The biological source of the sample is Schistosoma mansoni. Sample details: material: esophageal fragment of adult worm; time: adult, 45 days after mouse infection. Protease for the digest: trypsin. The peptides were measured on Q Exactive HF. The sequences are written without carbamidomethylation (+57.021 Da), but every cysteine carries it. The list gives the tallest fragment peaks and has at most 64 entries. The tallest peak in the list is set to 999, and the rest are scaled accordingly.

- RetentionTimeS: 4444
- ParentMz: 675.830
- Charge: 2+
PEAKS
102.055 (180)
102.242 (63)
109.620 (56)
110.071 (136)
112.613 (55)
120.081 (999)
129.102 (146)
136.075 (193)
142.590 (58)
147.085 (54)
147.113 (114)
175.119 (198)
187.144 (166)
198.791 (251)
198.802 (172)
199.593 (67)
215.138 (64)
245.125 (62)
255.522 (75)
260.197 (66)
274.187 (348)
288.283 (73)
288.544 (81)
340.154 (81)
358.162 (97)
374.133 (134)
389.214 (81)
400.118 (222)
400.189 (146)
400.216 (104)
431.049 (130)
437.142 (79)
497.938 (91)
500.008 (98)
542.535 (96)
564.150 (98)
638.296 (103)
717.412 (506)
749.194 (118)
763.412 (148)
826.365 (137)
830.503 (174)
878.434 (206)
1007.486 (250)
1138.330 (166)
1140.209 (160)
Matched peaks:
| m/z | ion |
|---|---|
| 102.055 | a1 |
| 120.081 | imm F |
| 175.119 | y1 |
| 274.187 | y2 |
| 358.162 | internal LED |
| 389.214 | y3 |
| 763.412 | y6 |
| 878.434 | y7 |
| 1007.486 | y8 |
Best hit: ETLEDLFNDVR
How sure: 0.99
Intensity explained: 35%; Bond coverage: 6 of 10; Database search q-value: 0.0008; Taxon: Schistosoma mansoni; Order not fixed by the main ion series: E1-L3, L6-N8